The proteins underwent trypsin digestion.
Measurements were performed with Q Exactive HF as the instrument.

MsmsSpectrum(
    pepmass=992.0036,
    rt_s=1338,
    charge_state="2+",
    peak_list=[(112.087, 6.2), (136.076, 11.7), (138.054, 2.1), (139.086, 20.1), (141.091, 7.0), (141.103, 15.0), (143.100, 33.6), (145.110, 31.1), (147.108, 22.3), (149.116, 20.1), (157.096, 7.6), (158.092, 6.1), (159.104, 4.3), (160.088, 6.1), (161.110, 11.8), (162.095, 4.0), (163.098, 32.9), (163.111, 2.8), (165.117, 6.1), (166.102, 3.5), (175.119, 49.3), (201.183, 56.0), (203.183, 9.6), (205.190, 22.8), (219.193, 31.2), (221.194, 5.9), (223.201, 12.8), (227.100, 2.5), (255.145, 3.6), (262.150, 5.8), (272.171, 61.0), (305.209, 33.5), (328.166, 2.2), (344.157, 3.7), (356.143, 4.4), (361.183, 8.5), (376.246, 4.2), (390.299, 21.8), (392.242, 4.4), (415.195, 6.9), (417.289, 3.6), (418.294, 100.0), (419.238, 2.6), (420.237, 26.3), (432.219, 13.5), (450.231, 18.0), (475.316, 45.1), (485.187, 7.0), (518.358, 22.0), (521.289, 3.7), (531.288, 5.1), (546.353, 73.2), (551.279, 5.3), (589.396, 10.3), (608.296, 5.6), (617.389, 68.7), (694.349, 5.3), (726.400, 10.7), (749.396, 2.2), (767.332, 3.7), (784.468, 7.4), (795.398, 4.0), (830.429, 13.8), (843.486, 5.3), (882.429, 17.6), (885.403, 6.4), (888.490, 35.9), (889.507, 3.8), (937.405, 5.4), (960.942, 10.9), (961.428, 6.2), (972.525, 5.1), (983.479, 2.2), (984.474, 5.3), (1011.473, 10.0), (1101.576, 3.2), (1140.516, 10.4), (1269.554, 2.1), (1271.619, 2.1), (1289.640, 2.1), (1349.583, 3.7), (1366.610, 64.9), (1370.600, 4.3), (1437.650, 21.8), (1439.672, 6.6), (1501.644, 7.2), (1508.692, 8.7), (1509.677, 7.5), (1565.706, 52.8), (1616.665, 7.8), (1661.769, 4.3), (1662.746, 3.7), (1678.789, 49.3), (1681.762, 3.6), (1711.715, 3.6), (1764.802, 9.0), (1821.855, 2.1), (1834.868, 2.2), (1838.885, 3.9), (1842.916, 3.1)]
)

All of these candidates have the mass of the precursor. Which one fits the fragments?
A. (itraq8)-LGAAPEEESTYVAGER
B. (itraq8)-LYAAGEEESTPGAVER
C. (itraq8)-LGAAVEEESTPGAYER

The peptide is (itraq8)-LGAAPEEESTYVAGER (A). b and y ions matched in the spectrum: 22 for A, 4 for B and 9 for C.

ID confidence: 99%
Matched peaks:
175.119: y1 +R
361.183: y3 +GE
432.219: y4 +A
531.288: y5 +V
694.349: y6 +Y
795.398: y7 +T
882.429: y8 +S
1011.473: y9 +E
1140.516: y10 +E
1269.554: y11 +E
1366.610: y12 +P
1437.650: y13 +A
1508.692: y14 +A
1565.706: y15 +G
418.294: b1 +(itraq8)-L
475.316: b2 +G
546.353: b3 +A
617.389: b4 +A
843.486: b6 +PE
972.525: b7 +E
1101.576: b8 +E
1289.640: b10 +ST
158.092: y1-NH3
344.157: y3-NH3
415.195: y4-NH3
1349.583: y12-NH3
390.299: a1
518.358: a3
589.396: a4
983.479: precursor-NH3²⁺
227.100: int(PE)
356.143: int(PEE)
485.187: int(PEEE)
112.087: immonium R-NH3
136.076: immonium Y
Apparently also in the isolation window: (itraq8)-DMGYNVSM(ox)MADSTSR (2+, m/z 992.94): y2 262.150, y4 450.231, b2 551.279, y7 767.332, b5 885.403, b6 984.474